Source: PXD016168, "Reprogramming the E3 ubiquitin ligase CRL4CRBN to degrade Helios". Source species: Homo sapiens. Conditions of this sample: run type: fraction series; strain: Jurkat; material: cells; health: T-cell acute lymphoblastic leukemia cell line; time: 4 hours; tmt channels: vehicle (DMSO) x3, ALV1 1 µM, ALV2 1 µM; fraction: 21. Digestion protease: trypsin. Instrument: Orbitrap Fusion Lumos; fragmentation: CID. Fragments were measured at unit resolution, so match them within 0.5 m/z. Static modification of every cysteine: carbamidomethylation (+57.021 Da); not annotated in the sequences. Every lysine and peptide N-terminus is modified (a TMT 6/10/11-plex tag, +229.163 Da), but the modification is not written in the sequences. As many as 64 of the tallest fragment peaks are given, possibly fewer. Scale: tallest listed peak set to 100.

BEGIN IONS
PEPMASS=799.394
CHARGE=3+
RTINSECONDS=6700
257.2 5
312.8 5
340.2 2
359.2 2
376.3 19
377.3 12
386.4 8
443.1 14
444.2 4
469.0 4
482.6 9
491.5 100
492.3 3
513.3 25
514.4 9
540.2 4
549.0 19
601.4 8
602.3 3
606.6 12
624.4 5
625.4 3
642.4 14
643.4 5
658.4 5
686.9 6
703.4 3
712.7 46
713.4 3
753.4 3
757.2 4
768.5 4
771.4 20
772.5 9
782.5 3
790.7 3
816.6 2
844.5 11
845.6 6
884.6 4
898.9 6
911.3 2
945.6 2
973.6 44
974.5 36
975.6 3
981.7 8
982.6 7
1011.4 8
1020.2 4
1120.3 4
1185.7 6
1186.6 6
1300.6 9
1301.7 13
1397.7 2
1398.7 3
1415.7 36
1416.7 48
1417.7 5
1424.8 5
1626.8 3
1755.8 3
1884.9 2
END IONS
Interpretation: ELEGWEPDDDPIEEHK
Match probability: 0.99
Theoretical neutral mass: 2395.1585 Da
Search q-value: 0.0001
Source protein: Baculoviral IAP repeat-containing protein 5 (BIRC5, O15392)
Position in protein: 63-78
Precursor neutral mass: 2395.160 Da
Residues the ladder does not order: L2-E3, P7-D8
Fragment ions: 376.3 [y1 +K], 513.3 [y2 +H], 257.2 [y2^2], 642.4 [y3 +E], 771.4 [y4 +E], 386.4 [y4^2], 884.6 [y5 +I], 981.7 [y6 +P], 491.5 [y6^2], 549.0 [y7^2 +D], 606.6 [y8^2 +D], 712.7 [y10^2 +PD], 359.2 [b1 +E], 601.4 [b3 +LE], 658.4 [b4 +G], 844.5 [b5 +W], 973.6 [b6 +E], 1185.7 [b8 +PD], 1300.6 [b9 +D], 1415.7 [b10 +D], 624.4 [y3-H2O], 753.4 [y4-H2O], 482.6 [y6-H2O^2], 703.4 [y10-H2O^2], 1397.7 [b10-H2O], 945.6 [a6], 443.1 [y9^3 or y5^2], 514.4 [y2 M+1], 602.3 [b3 M+1], 643.4 [y3 M+1], 772.5 [y4 M+1], 845.6 [b5 M+1]